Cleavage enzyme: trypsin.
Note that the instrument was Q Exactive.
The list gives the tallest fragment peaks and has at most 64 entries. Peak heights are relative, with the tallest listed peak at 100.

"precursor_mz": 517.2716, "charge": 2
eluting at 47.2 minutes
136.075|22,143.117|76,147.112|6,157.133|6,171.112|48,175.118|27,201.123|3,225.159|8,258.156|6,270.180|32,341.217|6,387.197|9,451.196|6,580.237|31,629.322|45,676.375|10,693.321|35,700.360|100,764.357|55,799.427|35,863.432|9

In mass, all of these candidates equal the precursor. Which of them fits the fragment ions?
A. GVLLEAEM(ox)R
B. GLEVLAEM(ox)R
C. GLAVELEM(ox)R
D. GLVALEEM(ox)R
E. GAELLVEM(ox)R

Best fit: D

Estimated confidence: 99%
What each peak is:
a2	143.117
b2	171.112
y1	175.118
y2-CH4SO	258.156
b3	270.180
b4	341.217
y3-CH4SO	387.197
y3	451.196
y4	580.237
y5-CH4SO	629.322
y5	693.321
y6-CH4SO	700.360
y6	764.357
y7-CH4SO	799.427
y7	863.432